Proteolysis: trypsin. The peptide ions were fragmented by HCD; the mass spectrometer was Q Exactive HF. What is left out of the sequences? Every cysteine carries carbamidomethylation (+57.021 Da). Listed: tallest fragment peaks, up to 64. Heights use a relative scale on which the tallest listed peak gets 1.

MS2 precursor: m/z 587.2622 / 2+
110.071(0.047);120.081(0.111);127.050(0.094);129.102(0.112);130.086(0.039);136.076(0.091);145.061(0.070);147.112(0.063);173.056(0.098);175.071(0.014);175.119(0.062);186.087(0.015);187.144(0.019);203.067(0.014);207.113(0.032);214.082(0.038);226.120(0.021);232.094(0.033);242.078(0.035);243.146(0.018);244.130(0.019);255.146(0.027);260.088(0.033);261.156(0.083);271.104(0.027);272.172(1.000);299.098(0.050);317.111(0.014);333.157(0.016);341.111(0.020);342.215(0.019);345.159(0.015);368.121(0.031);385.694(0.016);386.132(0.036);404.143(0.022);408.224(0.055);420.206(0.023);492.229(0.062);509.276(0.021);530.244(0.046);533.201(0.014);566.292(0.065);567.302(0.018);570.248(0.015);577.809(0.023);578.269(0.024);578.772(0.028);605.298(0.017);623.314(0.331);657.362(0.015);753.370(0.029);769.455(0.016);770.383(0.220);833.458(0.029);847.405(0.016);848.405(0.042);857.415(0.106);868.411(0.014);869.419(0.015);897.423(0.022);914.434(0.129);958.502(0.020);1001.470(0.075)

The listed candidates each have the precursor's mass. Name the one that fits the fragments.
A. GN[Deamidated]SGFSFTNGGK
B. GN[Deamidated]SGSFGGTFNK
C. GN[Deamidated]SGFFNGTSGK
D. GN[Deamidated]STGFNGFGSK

GN[Deamidated]SGSFGGTFNK, choice B.

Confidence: 0.98
Peak labels: 623.314 (y6); 770.383 (y7); 914.434 (y9); 129.102 (y1-H2O); 120.081 (imm F); 857.415 (y8); 173.056 (b2); 261.156 (y2); 1001.470 (y10); 145.061 (a2); 566.292 (y5); 147.112 (y1); 492.229 (y10-H2O++); 408.224 (y3); 299.098 (b4-H2O); 130.086 (y1-NH3); 386.132 (b5-H2O); 242.078 (b3-H2O); 232.094 (a3); 260.088 (b3); 420.206 (y8-H2O++); 897.423 (y9-NH3); 404.143 (b5); 509.276 (y4); 244.130 (y2-NH3); 243.146 (y2-H2O); 605.298 (y6-H2O); 385.694 (y7++); 533.201 (b6-H2O); 175.071 (internal-N[Deamidated]S-CO); 203.067 (internal-N[Deamidated]S); 317.111 (b4)